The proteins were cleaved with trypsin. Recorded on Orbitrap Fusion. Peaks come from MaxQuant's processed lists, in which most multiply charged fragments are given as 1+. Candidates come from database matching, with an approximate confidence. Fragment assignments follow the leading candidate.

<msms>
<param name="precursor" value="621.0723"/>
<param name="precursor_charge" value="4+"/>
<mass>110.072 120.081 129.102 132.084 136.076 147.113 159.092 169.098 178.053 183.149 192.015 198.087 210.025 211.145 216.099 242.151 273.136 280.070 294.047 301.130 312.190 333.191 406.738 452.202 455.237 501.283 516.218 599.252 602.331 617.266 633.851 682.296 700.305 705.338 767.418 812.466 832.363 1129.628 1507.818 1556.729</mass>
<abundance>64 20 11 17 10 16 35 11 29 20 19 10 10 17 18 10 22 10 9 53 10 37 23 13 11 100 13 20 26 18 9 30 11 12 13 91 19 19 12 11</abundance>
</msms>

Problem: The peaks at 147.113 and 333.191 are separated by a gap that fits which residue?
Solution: They sit 186.078 apart, and that matches tryptophan (W) (residue mass 186.079).

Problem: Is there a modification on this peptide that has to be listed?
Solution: No, none to report.

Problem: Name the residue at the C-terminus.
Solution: K (lysine).

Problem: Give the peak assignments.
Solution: {"147.113": "y1 +K", "333.191": "y2 +W", "501.283": "y4 +PA", "602.331": "y5 +T", "812.466": "y7 +PL", "406.738": "y7++", "1129.628": "y10 +GFI", "633.851": "y11++ +H", "1507.818": "y14 +VAA", "301.130": "b2 +HY", "516.218": "b5 +GGT", "617.266": "b6 +T", "832.363": "b8 +TN", "452.202": "b9++ +A", "705.338": "b15++", "1556.729": "b16 +F", "129.102": "y1-H2O", "599.252": "b6-H2O", "700.305": "b7-H2O", "273.136": "a2", "169.098": "int(PA)", "183.149": "int(IP-CO)", "198.087": "int(TN-H2O)", "211.145": "int(IP)", "216.099": "int(TN)", "242.151": "int(AAV)", "312.190": "int(PLT)", "455.237": "int(HGFI)", "110.072": "imm. H", "120.081": "imm. F", "136.076": "imm. Y", "159.092": "imm. W"}

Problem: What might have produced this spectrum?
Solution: HYGGTTTNAAVAAHGFIPLTPAWK (0.99)

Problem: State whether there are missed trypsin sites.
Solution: None were missed.

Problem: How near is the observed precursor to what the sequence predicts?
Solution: Calculated m/z: 621.0723; error: 0.0 ppm.

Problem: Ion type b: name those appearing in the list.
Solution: b2, b5, b6, b8, b9, b15 and b16.

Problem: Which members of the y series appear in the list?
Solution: y1, y2, y4, y5, y7, y10, y11 and y14.